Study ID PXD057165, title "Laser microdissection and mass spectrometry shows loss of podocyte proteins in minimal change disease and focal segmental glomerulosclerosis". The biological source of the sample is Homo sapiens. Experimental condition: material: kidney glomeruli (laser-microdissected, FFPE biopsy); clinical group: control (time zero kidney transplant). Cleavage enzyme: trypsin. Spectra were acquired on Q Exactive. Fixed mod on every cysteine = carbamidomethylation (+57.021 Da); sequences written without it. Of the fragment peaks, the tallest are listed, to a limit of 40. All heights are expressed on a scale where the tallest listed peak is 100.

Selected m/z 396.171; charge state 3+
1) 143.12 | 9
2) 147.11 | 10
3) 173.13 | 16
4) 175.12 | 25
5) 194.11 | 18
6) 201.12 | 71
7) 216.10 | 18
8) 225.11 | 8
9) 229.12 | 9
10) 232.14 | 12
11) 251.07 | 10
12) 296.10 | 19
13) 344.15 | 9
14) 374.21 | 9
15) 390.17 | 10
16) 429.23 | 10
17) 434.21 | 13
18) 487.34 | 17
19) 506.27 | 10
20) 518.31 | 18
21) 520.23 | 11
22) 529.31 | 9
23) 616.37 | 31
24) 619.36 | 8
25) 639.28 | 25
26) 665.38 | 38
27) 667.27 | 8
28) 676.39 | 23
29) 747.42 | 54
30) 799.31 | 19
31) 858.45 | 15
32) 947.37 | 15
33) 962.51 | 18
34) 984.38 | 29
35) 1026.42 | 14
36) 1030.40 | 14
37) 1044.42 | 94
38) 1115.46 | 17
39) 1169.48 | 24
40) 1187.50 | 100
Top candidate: AAPFLECQGR with a calcium ion in place of two protons (+37.947 Da) (unlocalised) (0.90)
Source protein: Collagen alpha-4(IV) chain (COL4A4, P53420); Protein positions: 1628-1637; Taxon: Homo sapiens; Measured neutral mass: 1185.491 Da
Peak identities:
1044.42,y_8
175.12,y_1
639.28,a_6
1115.46,y_9
947.37,y_7
1026.42,y_8-H2O
232.14,y_2
520.23,y_4
390.17,p-H2O^3+
667.27,b_6